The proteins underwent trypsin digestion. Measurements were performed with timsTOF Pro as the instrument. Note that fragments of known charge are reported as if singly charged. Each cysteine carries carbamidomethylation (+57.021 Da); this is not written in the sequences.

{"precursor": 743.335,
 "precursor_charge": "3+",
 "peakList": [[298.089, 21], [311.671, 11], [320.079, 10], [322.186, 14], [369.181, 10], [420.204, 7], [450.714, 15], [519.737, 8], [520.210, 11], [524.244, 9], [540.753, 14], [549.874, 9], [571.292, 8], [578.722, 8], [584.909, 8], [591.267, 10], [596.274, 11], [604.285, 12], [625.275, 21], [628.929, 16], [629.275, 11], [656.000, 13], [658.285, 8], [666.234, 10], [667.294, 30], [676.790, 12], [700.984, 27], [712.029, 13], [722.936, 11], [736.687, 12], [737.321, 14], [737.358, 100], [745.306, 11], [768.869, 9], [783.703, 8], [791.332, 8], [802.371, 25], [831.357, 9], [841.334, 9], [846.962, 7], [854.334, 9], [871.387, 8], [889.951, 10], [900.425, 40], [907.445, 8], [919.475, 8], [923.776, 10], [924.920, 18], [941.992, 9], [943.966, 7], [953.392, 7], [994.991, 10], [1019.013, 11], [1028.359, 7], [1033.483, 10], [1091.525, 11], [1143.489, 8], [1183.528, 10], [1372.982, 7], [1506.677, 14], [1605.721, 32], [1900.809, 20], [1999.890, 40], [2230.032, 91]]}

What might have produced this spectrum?
EVVCHPSAWDFYN(deam)GKDFR
Confidence: 0.95

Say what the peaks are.
311.671: y5++
322.186: y2+
369.181: y6++
450.714: y7++
524.244: y8++
591.267: b10++
625.275: b5+
667.294: y16+++
737.321: precursor-H2O+++
737.358: y6+
802.371: y13++
900.425: y7+
1506.677: y12+
1900.809: y15+
1999.890: y16+